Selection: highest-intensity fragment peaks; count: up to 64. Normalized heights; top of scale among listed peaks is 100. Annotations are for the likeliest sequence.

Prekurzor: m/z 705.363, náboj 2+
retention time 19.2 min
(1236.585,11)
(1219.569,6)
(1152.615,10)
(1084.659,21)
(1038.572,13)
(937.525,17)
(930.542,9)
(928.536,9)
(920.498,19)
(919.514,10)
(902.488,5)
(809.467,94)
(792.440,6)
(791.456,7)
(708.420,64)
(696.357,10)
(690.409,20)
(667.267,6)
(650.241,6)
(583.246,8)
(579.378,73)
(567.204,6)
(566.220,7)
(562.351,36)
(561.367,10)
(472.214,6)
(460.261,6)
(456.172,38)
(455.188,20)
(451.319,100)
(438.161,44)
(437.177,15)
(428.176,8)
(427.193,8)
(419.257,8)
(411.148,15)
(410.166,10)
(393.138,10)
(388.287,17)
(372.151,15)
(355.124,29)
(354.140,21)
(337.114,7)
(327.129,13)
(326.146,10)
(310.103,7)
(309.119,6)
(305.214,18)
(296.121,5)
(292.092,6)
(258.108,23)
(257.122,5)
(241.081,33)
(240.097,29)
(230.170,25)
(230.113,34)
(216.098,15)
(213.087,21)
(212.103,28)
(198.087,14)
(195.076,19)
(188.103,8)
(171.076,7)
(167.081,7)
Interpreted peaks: 451.32 -> y1, 579.38 -> y2, 708.42 -> y3, 809.47 -> y4, 937.53 -> y5, 1038.57 -> y6, 1152.62 -> y7, 258.11 -> b2, 372.15 -> b3, 561.37 -> y2-H2O, 562.35 -> y2-NH3, 690.41 -> y3-H2O, 791.46 -> y4-H2O, 792.44 -> y4-NH3, 919.51 -> y5-H2O, 920.50 -> y5-NH3, 460.26 -> y5-H2O²⁺, 240.10 -> b2-H2O, 241.08 -> b2-NH3, 354.14 -> b3-H2O, 355.12 -> b3-NH3, 455.19 -> b4-H2O, 456.17 -> b4-NH3, 583.25 -> b5-H2O, 230.11 -> a2, 696.36 -> prec-H2O²⁺, 188.10 -> int NT-CO, 198.09 -> int NT-H2O, 216.10 -> int NT, 305.21 -> whole tag
Putative peptide: QENTQTEQK[+304.2071] (99%)
Modifications: a TMTpro tag on K9
Formula: C51[13C]7H97N15[15N]2O23
Monoisotopic mass: 1408.7119 Da
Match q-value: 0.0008
Protein's organism: Mus musculus
Neutral mass: 1408.711 Da
Stretches of unproven order: Q1-E2

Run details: The specimen is from Mus musculus. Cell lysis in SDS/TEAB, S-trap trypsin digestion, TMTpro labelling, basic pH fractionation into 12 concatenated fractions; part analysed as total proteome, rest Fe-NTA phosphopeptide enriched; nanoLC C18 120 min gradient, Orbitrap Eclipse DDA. Experimental condition: material: chondrocytes; extract: total protein (unenriched); fraction: 03. Enzymatic digestion was performed using trypsin.